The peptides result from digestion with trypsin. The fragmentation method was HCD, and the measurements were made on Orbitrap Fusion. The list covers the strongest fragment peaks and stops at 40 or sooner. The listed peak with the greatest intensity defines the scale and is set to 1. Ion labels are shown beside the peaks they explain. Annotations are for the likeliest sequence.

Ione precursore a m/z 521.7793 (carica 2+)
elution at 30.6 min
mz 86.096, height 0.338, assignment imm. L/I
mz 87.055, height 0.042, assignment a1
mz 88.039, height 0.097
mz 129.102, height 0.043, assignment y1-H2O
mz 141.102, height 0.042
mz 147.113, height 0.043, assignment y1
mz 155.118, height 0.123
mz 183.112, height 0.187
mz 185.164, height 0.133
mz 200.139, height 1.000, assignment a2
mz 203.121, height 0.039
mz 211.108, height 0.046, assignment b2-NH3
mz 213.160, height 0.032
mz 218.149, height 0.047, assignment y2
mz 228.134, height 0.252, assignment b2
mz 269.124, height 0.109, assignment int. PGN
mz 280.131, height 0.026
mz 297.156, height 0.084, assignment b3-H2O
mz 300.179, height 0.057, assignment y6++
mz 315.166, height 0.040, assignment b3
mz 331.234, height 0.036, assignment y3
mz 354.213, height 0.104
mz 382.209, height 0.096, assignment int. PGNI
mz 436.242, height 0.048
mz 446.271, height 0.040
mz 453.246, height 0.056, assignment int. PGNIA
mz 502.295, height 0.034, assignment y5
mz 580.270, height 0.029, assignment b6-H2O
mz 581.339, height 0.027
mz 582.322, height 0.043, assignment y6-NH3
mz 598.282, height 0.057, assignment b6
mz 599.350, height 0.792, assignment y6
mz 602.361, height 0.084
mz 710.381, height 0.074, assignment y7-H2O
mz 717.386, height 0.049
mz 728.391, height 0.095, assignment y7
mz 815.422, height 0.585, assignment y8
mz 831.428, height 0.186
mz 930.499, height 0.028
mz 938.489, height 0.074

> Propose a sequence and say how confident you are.
1. NLSEPGNIAK (near certain)

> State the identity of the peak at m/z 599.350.
m/z 599.350, ion y6, the last 6 residues (PGNIAK), charge 1+.

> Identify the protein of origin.
Uridylate kinase PUMPKIN, chloroplastic (PUMPKIN, Q9LSA9), residues 307 to 316; it is shared, with other genes numbering 2.